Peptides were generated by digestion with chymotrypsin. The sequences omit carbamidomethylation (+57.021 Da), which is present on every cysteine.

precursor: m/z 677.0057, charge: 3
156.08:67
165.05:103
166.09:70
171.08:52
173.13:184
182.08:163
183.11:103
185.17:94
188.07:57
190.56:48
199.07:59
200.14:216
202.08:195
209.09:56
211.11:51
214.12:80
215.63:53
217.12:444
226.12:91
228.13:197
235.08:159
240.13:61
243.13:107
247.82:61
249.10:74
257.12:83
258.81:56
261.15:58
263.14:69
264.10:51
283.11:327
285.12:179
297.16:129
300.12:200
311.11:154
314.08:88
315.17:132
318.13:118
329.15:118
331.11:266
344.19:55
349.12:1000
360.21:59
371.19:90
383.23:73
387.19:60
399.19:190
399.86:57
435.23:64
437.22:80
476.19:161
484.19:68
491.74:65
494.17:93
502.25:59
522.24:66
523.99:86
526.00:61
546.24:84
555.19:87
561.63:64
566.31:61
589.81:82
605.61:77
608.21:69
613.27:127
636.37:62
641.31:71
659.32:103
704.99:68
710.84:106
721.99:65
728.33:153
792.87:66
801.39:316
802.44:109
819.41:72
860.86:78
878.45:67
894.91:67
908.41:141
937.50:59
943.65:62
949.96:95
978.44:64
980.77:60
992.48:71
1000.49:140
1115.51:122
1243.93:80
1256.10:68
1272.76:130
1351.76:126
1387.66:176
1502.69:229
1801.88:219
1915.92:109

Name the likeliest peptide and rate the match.
LNSLVDSGKN(+0.98)GRKSGEGFY
Confidence: 0.98

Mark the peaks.
y1 = 182.08, y2 = 329.15, y9 = 1000.49, y10 = 1115.51, y13 = 1387.66, y14 = 1502.69, y15²⁺ = 801.39, y17 = 1801.88, y18 = 1915.92, b2 = 228.13, b3 = 315.17, y9-H2O²⁺ = 491.74, y15-NH3²⁺ = 792.87, y18-NH3²⁺ = 949.96, b2-NH3 = 211.11, b3-H2O = 297.16, a2 = 200.14

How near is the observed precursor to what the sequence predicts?
The calculated m/z comes out at 677.0044, for an error of +2.0 ppm.

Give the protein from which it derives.
Probable 3-hydroxyacyl-CoA dehydrogenase B0272.3 (B0272.3, P41938), residues 288 to 306.